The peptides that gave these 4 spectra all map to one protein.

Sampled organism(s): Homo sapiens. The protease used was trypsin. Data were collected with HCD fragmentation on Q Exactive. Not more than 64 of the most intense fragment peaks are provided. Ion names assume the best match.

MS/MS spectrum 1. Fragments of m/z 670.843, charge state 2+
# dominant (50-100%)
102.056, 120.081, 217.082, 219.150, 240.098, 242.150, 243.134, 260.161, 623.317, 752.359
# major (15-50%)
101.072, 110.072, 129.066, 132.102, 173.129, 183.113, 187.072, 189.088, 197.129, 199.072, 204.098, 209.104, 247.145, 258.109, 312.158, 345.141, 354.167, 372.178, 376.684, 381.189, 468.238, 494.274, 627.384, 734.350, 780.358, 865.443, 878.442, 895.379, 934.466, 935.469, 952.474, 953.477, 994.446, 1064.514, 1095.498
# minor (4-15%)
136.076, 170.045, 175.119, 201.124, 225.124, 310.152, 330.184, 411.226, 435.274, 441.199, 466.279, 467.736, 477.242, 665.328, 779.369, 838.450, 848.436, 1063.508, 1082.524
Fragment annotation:
m/z 132.10: y1
m/z 260.16: y2
m/z 209.10: b2
m/z 310.15: b3
m/z 381.19: b4
m/z 494.27: b5
m/z 623.32: b6
m/z 312.16: b6++
m/z 752.36: b7
m/z 376.68: b7++
m/z 865.44: b8
m/z 952.47: b9
m/z 242.15: y2-H2O
m/z 243.13: y2-NH3
m/z 372.18: y3-NH3
m/z 734.35: b7-H2O
m/z 934.47: b9-H2O
m/z 467.74: b9-H2O++
m/z 1063.51: b10-H2O
m/z 466.28: a5
m/z 345.14: int SEQ
m/z 101.07: imm Q
m/z 102.06: imm E
m/z 110.07: imm H
m/z 935.47: b9-H2O iso1
Candidates: {"HATALEELSEQL": 0.99}

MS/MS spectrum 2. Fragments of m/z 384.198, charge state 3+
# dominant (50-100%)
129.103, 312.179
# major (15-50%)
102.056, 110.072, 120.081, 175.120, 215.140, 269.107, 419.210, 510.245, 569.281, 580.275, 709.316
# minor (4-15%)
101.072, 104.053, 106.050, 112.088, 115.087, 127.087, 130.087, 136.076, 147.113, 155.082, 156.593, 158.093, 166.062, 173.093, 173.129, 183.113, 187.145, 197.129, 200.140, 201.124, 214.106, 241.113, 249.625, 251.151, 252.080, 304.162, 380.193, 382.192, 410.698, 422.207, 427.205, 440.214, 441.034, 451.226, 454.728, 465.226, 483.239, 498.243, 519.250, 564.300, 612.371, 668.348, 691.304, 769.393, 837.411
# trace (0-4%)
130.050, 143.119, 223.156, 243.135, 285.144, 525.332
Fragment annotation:
m/z 175.12: y1
m/z 304.16: y2
m/z 451.23: y3
m/z 580.28: y4
m/z 709.32: y5
m/z 837.41: y6
m/z 419.21: y6++
m/z 454.73: y7++
m/z 519.25: y8++
m/z 243.14: b2
m/z 158.09: y1-NH3
m/z 691.30: y5-H2O
m/z 410.70: y6-NH3++
m/z 510.25: y8-H2O++
m/z 215.14: a2
m/z 102.06: imm E
m/z 112.09: imm R-NH3
m/z 120.08: imm F
Candidates: {"LEAKEEFER": 0.99}

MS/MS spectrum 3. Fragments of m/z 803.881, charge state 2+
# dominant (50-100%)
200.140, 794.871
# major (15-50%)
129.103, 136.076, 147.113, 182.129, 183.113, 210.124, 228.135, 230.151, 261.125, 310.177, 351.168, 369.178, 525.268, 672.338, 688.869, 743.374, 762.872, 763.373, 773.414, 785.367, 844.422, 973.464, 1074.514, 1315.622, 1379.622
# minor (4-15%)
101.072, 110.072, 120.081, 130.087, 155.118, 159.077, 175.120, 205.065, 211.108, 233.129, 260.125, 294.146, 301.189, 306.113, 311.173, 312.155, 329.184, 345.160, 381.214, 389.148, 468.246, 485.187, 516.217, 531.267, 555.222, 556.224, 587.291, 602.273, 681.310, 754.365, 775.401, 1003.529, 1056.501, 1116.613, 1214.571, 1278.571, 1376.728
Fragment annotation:
m/z 147.11: y1
m/z 310.18: y2
m/z 381.21: y3
m/z 468.25: y4
m/z 525.27: y5
m/z 672.34: y6
m/z 743.37: y7
m/z 844.42: y8
m/z 973.46: y9
m/z 1074.51: y10
m/z 1278.57: y12
m/z 1379.62: y13
m/z 228.14: b2
m/z 329.18: b3
m/z 129.10: y1-H2O
m/z 130.09: y1-NH3
m/z 1056.50: y10-H2O
m/z 602.27: y11-H2O++
m/z 1214.57: y12-CH4SO
m/z 1315.62: y13-CH4SO
m/z 681.31: y13-H2O++
m/z 210.12: b2-H2O
m/z 211.11: b2-NH3
m/z 311.17: b3-H2O
m/z 312.16: b3-NH3
m/z 369.18: b4-NH3
m/z 516.22: b5-NH3
m/z 101.07: a1
m/z 200.14: a2
m/z 301.19: a3
m/z 794.87: p-H2O++
m/z 159.08: int TG
m/z 205.07: int GM(+15.99)
m/z 306.11: int TGM(+15.99)
m/z 120.08: imm F
m/z 136.08: imm Y
Candidates: {"QVTGM(+15.99)TETAFGSAYK": 0.99}

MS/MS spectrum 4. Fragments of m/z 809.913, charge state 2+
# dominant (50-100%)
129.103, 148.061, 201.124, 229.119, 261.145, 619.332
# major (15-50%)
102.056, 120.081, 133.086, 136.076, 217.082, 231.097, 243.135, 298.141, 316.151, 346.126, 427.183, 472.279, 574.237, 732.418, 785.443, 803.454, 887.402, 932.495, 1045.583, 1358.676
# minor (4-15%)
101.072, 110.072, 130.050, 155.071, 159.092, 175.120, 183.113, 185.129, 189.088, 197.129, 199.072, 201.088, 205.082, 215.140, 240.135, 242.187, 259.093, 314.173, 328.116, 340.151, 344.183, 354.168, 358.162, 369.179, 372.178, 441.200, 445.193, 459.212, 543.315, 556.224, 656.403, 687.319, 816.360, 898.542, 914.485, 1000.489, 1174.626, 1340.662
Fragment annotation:
m/z 148.06: y1
m/z 261.15: y2
m/z 619.33: y5
m/z 732.42: y6
m/z 803.45: y7
m/z 932.50: y8
m/z 1045.58: y9
m/z 1174.63: y10
m/z 229.12: b2
m/z 316.15: b3
m/z 445.19: b4
m/z 574.24: b5
m/z 687.32: b6
m/z 816.36: b7
m/z 887.40: b8
m/z 1000.49: b9
m/z 1358.68: b12
m/z 130.05: y1-H2O
m/z 243.14: y2-H2O
m/z 372.18: y3-H2O
m/z 785.44: y7-H2O
m/z 914.49: y8-H2O
m/z 298.14: b3-H2O
m/z 427.18: b4-H2O
m/z 556.22: b5-H2O
m/z 1340.66: b12-H2O
m/z 201.12: a2
m/z 185.13: int AL
m/z 189.09: int SE-CO
m/z 199.07: int SE-H2O
m/z 201.09: int EA
m/z 217.08: int SE
m/z 231.10: int TE
m/z 242.19: int LK
m/z 259.09: int EE
m/z 314.17: int LEA
m/z 328.12: int SEE-H2O
m/z 344.18: int TEL
m/z 346.13: int SEE
m/z 459.21: int LSEE
m/z 472.28: int LKTE
m/z 102.06: imm E
Candidates: {"DLSEELEALKTELE": 0.99}

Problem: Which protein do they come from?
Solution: Myosin-10 (MYH10, P35580).